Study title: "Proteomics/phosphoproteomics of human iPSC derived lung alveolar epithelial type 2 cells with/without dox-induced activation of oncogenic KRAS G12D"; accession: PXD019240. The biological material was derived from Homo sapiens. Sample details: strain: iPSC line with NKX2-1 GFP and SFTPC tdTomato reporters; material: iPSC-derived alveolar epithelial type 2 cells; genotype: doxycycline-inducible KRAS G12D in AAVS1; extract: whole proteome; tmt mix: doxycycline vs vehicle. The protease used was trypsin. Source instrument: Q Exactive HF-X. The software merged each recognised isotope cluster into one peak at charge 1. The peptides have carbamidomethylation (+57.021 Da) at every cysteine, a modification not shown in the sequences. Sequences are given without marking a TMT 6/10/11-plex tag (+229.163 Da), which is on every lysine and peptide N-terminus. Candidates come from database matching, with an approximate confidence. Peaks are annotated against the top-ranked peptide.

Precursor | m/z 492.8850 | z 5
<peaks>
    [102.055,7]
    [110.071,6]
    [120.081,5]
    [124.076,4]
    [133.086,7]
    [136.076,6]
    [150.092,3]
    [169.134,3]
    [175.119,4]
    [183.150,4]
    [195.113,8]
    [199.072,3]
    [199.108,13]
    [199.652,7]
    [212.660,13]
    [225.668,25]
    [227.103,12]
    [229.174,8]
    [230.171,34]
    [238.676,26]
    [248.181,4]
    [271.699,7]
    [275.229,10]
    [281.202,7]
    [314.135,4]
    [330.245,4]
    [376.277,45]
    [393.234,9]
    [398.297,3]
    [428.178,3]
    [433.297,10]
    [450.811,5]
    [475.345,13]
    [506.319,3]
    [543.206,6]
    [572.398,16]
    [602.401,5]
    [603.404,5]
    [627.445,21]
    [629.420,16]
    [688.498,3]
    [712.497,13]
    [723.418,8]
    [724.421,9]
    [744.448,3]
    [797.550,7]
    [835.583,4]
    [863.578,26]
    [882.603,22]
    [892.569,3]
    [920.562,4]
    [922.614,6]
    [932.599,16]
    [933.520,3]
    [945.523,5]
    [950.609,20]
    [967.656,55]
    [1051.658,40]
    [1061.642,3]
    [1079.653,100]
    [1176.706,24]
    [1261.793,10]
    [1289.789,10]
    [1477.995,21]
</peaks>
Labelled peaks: 102.055 (E immonium); 136.076 (Y immonium); 230.171 (whole tag); 314.135 (internal-SEP); 376.277 (y1); 393.234 (b1); 428.178 (internal-PESN); 475.345 (y2); 506.319 (b2); 543.206 (internal-PESND); 572.398 (y3); 629.420 (y4); 744.448 (y5); 835.583 (a3); 863.578 (b3); 922.614 (a4); 932.599 (b4-H2O); 945.523 (y7); 950.609 (b4); 1051.658 (a5); 1061.642 (b5-H2O); 1079.653 (b5); 1176.706 (b6); 1261.793 (a7); 1289.789 (b7)
Candidate peptides:
- YLKSEPIPESNDGPVK	99%
Modified residues: only the fixed ones; Matched intensity: 53%; Bond coverage: 13 of 15; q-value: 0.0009; Taxon: Homo sapiens; Precursor neutral mass: 2459.389 Da